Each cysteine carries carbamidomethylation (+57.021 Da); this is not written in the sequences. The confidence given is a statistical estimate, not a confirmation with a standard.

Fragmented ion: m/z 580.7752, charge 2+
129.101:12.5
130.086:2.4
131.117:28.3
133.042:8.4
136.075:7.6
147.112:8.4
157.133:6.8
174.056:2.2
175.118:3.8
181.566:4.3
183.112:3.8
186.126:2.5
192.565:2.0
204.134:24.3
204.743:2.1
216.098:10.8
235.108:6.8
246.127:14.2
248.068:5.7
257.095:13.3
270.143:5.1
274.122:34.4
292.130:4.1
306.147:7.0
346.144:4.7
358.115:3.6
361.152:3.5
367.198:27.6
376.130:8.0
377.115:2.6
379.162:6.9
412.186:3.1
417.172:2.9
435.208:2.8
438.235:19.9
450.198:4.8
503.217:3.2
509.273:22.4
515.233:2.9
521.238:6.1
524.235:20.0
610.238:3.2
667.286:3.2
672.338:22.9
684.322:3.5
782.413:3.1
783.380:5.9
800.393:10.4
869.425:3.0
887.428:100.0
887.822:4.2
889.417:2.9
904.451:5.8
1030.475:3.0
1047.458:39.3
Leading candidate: ICSQYAAYGK
How sure: high, 99%
Calculated mass: 1159.5332 Da
Mass error: +2.3 ppm
Intensity explained: 77%
Backbone bonds with an ion: 9 of 9
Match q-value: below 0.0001
From protein: Vitamin D-binding protein (GC, Q3MHN5)
Protein positions: 219-228
Organism: Bos taurus
Measured neutral mass: 1159.536 Da
Residues the ladder does not order: none
Annotated peaks:
129.101:12.5 "y1-H2O"
130.086:2.4 "y1-NH3"
131.117:28.3 "unknown"
133.042:8.4 "imm(C(cam))"
136.075:7.6 "imm(Y)"
147.112:8.4 "y1"
157.133:6.8 "unknown"
174.056:2.2 "unknown"
175.118:3.8 "unknown"
181.566:4.3 "unknown"
183.112:3.8 "unknown"
186.126:2.5 "unknown"
192.565:2.0 "unknown"
204.134:24.3 "y2"
204.743:2.1 "unknown"
216.098:10.8 "SQ internal"
235.108:6.8 "YA internal"
246.127:14.2 "a2"
248.068:5.7 "CS internal"
257.095:13.3 "unknown"
270.143:5.1 "unknown"
274.122:34.4 "b2"
292.130:4.1 "QY internal"
306.147:7.0 "YAA internal"
346.144:4.7 "unknown"
358.115:3.6 "unknown"
361.152:3.5 "b3"
367.198:27.6 "y3"
376.130:8.0 "CSQ internal"
377.115:2.6 "unknown"
379.162:6.9 "SQY internal"
412.186:3.1 "unknown"
417.172:2.9 "unknown"
435.208:2.8 "y8-H2O^2+"
438.235:19.9 "y4"
450.198:4.8 "SQYA internal"
503.217:3.2 "unknown"
509.273:22.4 "y5"
515.233:2.9 "y9-H2O^2+"
521.238:6.1 "unknown"
524.235:20.0 "y9^2+"
610.238:3.2 "unknown"
667.286:3.2 "unknown"
672.338:22.9 "y6"
684.322:3.5 "unknown"
782.413:3.1 "unknown"
783.380:5.9 "unknown"
800.393:10.4 "y7"
869.425:3.0 "y8-H2O"
887.428:100.0 "y8"
887.822:4.2 "unknown"
889.417:2.9 "unknown"
904.451:5.8 "unknown"
1030.475:3.0 "unknown"
1047.458:39.3 "y9"

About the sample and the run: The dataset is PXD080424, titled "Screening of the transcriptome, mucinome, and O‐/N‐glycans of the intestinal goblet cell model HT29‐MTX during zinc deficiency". This sample is of Homo sapiens origin. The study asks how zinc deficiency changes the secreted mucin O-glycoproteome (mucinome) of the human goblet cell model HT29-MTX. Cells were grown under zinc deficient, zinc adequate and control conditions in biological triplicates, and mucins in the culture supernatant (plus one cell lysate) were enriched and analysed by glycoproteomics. Proteolysis: trypsin. MS instrument: Orbitrap Eclipse | fragmentation: HCD.